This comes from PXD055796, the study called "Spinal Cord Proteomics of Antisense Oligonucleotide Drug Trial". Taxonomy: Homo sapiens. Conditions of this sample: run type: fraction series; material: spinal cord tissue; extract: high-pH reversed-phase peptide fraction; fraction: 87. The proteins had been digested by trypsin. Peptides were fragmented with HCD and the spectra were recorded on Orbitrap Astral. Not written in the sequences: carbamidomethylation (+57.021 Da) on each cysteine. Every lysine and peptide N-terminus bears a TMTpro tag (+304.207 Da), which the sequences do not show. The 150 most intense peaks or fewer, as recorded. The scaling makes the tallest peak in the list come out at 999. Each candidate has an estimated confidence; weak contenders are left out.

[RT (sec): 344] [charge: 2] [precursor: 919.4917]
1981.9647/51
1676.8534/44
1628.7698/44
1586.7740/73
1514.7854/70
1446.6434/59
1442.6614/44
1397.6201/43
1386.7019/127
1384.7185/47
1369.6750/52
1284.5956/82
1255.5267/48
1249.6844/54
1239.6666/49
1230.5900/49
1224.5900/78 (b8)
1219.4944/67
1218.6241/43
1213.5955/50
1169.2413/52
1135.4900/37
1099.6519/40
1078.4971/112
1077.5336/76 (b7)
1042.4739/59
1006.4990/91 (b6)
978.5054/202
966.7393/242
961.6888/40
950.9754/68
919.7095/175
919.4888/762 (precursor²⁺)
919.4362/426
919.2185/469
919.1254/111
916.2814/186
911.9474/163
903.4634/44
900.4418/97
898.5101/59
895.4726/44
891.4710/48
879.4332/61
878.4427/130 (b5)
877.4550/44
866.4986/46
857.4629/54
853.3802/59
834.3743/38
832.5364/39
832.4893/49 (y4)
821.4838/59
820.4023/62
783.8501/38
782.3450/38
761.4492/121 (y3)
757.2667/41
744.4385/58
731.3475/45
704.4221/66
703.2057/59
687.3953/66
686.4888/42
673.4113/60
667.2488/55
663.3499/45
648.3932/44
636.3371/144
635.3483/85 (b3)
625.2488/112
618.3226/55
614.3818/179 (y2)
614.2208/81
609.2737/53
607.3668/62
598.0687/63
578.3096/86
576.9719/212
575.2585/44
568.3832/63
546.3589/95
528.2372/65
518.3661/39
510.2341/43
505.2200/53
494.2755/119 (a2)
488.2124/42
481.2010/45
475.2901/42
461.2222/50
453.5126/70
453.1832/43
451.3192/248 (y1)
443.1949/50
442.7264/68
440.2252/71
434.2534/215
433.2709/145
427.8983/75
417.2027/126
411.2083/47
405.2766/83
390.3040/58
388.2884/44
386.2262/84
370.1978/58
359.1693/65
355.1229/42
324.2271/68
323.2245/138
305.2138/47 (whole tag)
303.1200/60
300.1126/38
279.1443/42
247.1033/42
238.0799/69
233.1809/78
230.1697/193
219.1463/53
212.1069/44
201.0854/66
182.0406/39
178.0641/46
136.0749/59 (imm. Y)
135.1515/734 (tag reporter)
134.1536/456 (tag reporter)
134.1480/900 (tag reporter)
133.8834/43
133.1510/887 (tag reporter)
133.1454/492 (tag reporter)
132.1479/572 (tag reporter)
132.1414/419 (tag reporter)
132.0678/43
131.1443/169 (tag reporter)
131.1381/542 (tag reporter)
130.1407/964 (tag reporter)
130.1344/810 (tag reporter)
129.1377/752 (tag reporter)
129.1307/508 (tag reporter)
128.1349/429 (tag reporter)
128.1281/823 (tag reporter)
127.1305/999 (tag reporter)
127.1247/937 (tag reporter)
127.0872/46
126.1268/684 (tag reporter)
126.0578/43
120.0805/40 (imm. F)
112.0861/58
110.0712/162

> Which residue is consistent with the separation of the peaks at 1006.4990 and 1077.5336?
Observed difference: 71.0346. Matching residue: alanine (A). Residue mass: 71.0371.

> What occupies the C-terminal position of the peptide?
K (lysine).

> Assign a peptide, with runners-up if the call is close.
CGIENQAFYK 0.99